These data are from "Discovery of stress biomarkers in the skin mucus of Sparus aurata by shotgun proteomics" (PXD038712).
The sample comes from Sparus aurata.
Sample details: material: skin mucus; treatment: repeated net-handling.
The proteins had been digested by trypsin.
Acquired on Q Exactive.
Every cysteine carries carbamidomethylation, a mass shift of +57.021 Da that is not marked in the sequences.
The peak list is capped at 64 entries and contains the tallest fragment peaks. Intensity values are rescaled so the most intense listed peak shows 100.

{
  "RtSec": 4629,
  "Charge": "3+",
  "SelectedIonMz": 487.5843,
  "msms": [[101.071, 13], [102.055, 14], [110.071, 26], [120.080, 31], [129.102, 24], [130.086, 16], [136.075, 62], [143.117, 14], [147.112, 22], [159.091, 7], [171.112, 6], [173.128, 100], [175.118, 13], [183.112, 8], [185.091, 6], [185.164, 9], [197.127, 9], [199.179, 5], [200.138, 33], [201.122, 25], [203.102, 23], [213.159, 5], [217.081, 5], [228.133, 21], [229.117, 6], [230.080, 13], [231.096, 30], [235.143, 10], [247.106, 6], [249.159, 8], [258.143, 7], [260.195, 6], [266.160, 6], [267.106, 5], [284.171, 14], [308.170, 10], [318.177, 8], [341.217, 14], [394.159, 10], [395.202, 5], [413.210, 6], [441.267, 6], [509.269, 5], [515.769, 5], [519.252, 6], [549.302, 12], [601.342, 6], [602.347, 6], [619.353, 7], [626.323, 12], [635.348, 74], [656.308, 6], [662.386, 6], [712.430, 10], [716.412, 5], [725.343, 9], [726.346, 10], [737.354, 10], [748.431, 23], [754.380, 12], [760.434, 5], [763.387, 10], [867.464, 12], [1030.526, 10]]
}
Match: SLTEYLQNVEHK (prob. 99%)
Calculated mass: 1459.7307 Da
Protein match: Kinesin-like protein (KIF5B, A0A671WMP3)
Location: 645-656
Precursor neutral mass: 1459.731 Da
Stretches of unproven order: S1-L2, T3-E4, N8-V9
Fragment annotation:
ion	m/z
Q immonium	101.071
E immonium	102.055
H immonium	110.071
y1-H2O	129.102
y1-NH3	130.086
Y immonium	136.075
y1	147.112
a2	173.128
b2-H2O	183.112
b2	201.122
y2-H2O	266.160
y2	284.171
int(TEY)	394.159
y3-H2O	395.202
y3	413.210
y8++	515.769
int(YLQN)	519.252
y5	626.323
y6-NH3	737.354
y6	754.380
y7	867.464
y8	1030.526
Probable co-eluting peptide: GIHPTIISESFQK, charge 3, m/z 486.26; its peaks: b2 171.112, b3 308.170, y4 509.269, b6 619.353, y6 725.343